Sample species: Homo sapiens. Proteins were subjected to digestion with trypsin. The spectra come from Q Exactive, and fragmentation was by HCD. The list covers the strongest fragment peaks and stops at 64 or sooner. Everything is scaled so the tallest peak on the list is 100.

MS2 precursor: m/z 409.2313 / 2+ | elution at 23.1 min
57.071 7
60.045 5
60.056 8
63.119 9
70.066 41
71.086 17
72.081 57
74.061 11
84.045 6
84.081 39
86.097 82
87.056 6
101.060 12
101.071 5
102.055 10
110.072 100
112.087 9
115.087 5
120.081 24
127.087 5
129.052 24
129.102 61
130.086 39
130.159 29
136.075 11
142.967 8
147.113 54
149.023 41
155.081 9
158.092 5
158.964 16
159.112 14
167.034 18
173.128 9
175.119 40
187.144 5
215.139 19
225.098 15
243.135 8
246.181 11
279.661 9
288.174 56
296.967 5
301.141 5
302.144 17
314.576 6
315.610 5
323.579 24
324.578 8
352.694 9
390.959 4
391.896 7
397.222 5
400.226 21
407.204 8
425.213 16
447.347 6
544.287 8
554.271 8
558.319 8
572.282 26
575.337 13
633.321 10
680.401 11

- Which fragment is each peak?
  147.113 (y1 +K), 246.181 (y2 +V), 680.401 (y6), 225.098 (b2 +HS), 425.213 (b4 +SL), 572.282 (b5 +F), 129.102 (y1-18), 130.086 (y1-17), 407.204 (b4-18), 554.271 (b5-18), 544.287 (a5), 400.226 (precursor-18^2+), 60.045 (Imm-S), 72.081 (Imm-V), 84.081 (Imm-K-17), 86.097 (Imm-L/I), 110.072 (Imm-H), 120.081 (Imm-F)

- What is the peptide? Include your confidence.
  HSSLFVK
ID confidence: 98%
Also possible: -

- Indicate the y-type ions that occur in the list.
  y1, y2 and y6.

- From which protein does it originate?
  Ubiquitin-protein ligase E3C (UBE3C, Q15386), residues 124 to 130.

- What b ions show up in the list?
  b2, b4 and b5.